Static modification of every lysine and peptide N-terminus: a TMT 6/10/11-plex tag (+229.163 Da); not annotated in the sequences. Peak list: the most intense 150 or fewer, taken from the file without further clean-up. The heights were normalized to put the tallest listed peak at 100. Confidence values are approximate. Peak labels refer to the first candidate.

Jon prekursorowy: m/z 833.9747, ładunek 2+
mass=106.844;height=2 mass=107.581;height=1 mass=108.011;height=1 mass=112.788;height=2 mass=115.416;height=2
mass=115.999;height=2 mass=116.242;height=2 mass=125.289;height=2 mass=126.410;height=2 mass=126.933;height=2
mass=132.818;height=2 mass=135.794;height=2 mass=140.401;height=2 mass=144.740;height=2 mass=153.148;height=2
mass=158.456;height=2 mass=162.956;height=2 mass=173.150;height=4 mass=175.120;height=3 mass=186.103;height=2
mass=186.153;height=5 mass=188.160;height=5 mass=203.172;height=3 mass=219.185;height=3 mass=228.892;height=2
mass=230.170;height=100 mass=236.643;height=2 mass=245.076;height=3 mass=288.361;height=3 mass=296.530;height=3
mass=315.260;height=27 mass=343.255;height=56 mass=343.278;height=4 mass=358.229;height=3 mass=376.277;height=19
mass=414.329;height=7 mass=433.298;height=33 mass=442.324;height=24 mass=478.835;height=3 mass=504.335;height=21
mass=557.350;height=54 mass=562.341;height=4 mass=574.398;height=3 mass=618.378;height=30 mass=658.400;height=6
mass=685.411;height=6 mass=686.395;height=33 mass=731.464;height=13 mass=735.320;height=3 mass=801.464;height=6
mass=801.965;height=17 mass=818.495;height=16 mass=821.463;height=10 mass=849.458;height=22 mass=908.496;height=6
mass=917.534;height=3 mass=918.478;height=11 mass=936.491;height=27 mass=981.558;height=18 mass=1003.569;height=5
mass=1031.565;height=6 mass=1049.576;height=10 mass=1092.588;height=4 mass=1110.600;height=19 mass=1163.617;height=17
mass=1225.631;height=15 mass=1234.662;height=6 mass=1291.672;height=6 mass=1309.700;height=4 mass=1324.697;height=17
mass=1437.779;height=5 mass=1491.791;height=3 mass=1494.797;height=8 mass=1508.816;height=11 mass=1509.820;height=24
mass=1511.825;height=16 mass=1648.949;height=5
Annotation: 376.277: y1 +K | 433.298: y2 +G | 504.335: y3 +A | 618.378: y4 +N | 731.464: y5 +L | 818.495: y6 +S | 981.558: y7 +Y | 1110.600: y8 +E | 1225.631: y9 +D | 1324.697: y10 +V | 343.255: b1 +L | 442.324: b2 +V | 557.350: b3 +D | 686.395: b4 +E | 849.458: b5 +Y | 936.491: b6 +S | 1049.576: b7 +L | 1163.617: b8 +N | 1234.662: b9 +A | 1291.672: b10 +G | 801.464: y6-NH3 | 1092.588: y8-H2O | 918.478: b6-H2O | 1031.565: b7-H2O | 315.260: a1 | 414.329: a2 | 658.400: a4 | 821.463: a5 | 908.496: a6 | 245.076: DE internal | 230.170: tag ion
Best candidate: LVDEYSLNAGK
Assignment confidence: secure
Molecular formula: C69[13C]8H125N15[15N]2O23; Precursor mass error: +0.3 ppm; Cleavages seen: 10 of 10; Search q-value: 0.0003; Protein: hexokinase (HK1, A0A8C0PYV8); Residues: 810-820; Organism: Canis lupus; Measured neutral mass: 1665.935 Da

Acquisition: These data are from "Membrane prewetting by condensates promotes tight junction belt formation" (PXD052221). Source species: Canis lupus familiaris. Sample conditions: strain: MDCK-II. The enzyme used for digestion was trypsin. Run on Orbitrap Fusion Lumos.